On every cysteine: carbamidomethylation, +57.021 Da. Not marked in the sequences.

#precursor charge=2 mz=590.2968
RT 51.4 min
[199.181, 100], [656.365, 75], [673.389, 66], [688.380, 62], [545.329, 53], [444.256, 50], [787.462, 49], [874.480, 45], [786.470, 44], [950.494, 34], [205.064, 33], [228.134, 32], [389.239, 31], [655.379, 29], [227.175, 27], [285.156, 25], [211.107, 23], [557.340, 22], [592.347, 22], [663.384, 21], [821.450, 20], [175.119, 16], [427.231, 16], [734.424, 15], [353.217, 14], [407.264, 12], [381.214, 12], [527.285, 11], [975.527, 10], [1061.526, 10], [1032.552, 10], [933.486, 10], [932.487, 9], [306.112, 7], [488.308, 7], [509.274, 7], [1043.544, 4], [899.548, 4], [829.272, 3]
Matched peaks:
175.119,y1 +R
444.256,y4 +PTA
557.340,y5 +L
688.380,y6 +M
874.480,y8 +SV
975.527,y9 +T
1032.552,y10 +G
205.064,b2 +M[Oxidation]G
306.112,b3 +T
427.231,y4-17
Interpretation: M[Oxidation]GTSVMLPTAR, 0.99
Monoisotopic mass: 1178.5788 Da
Error: +0.2 ppm
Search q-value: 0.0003
Protein match: Lipocalin (LIPO, B5XCL8)
Neutral mass: 1178.579 Da
Apparently also in the isolation window: VQESAAGQFLK/2 at m/z 589.31, with b2 228.134, y3 407.264, y5 592.347, y6 663.384, y7 734.424, y8 821.450, y9 950.494

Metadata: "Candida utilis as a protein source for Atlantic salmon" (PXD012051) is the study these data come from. Species sampled: Salmo salar. Plasma diluted to 40 µg protein, in-solution trypsin digestion, ZipTip C18 cleanup; nanoLC on 50 cm Acclaim PepMap C18 coupled to Q Exactive, DDA top-10 HCD, label-free MS1 quantification with MaxQuant. Conditions of this sample: material: blood plasma. Digestion protease: trypsin. Measurements were performed with Q Exactive as the instrument.